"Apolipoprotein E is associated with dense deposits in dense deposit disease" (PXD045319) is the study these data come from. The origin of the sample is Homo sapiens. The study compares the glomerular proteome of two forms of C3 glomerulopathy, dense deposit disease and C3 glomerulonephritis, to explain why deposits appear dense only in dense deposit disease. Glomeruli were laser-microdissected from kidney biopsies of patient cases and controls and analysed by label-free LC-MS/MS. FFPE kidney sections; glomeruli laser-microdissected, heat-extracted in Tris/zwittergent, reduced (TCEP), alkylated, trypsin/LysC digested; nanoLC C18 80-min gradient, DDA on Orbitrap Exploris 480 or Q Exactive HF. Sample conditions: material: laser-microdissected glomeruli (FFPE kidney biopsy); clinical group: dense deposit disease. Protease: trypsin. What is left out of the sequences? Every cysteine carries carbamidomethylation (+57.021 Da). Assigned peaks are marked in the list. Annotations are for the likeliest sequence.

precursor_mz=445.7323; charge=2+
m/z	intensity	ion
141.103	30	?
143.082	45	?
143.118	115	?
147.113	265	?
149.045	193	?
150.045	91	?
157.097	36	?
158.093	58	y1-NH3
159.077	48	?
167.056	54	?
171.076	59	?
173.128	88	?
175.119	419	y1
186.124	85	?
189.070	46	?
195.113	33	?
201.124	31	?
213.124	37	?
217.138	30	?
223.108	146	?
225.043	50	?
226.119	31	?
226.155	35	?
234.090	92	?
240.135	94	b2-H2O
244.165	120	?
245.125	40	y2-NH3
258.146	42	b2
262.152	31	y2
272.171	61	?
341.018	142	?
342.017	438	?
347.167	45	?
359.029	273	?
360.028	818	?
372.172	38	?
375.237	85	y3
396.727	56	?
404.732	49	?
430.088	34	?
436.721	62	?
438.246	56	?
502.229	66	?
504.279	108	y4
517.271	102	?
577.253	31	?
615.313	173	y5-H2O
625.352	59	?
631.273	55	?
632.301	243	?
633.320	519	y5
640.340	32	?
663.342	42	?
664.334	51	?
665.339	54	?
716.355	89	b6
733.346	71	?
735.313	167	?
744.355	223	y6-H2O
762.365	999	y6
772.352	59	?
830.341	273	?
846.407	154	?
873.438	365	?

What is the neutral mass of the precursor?
The neutral mass is 889.450 Da, from (m/z − 1.00728) × 2.

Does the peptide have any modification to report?
No modifications to list.

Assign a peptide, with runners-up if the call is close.
KEEELSR (confidence 99%)

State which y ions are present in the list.
y1, y2, y3, y4, y5 and y6.

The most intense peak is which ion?
That peak, m/z 762.365, is y6: the last 6 residues (EEELSR), charge 1+.

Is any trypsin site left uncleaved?
Cleavage did not occur after K1; the total is 1.

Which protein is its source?
Periplakin (PPL, O60437), residues 1339 to 1345 (other genes whose proteins hold it: 1).